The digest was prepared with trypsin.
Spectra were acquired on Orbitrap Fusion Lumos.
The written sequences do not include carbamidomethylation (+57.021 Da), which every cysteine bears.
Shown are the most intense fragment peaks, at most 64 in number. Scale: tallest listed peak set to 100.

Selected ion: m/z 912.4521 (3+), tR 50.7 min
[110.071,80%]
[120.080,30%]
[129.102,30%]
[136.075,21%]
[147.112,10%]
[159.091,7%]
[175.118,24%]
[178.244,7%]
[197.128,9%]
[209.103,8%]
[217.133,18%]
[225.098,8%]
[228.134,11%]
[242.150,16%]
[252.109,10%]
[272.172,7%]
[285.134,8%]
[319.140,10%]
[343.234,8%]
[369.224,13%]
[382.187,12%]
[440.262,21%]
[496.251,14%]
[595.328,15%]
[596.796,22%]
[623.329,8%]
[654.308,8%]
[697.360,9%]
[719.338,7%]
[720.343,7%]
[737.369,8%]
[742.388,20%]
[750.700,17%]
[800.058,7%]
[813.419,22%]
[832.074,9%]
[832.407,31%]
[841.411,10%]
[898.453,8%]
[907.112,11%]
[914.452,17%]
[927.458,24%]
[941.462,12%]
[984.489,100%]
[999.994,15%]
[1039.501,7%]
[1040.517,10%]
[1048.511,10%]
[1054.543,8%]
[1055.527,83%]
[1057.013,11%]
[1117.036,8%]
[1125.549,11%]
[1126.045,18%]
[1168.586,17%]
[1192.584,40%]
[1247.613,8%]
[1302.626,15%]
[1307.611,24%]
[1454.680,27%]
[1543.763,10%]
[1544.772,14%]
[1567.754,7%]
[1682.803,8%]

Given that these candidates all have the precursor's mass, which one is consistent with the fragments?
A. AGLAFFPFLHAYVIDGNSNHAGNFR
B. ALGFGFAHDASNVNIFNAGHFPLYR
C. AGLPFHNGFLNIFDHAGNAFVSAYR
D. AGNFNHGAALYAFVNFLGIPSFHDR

Pick C, AGLPFHNGFLNIFDHAGNAFVSAYR.

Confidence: 0.99
Annotation: 110.07 [imm H] | 120.08 [imm F] | 136.08 [imm Y] | 175.12 [y1] | 209.10 [internal-HA] | 228.13 [internal-LN] | 242.15 [b3] | 252.11 [internal-HN] | 285.13 [internal-FH] | 319.14 [internal-NGF] | 382.19 [internal-PFH] | 496.25 [y4] | 596.80 [y11++] | 623.33 [b6] | 654.31 [y12++] | 720.34 [b7-NH3] | 737.37 [b7] | 742.39 [y6] | 813.42 [y7] | 832.07 [y22+++] | 832.41 [b15-NH3++] | 841.41 [y15++] | 927.46 [y8] | 941.46 [b9] | 984.49 [y9] | 999.99 [y18++] | 1048.51 [y19-NH3++] | 1054.54 [b10] | 1055.53 [y10] | 1057.01 [y19++] | 1117.04 [y20-NH3++] | 1125.55 [y20++] | 1126.05 [y20++ isotope] | 1168.59 [b11] | 1192.58 [y11] | 1247.61 [y22++] | 1307.61 [y12] | 1454.68 [y13] | 1543.76 [b14] | 1544.77 [b14 isotope] | 1567.75 [y14]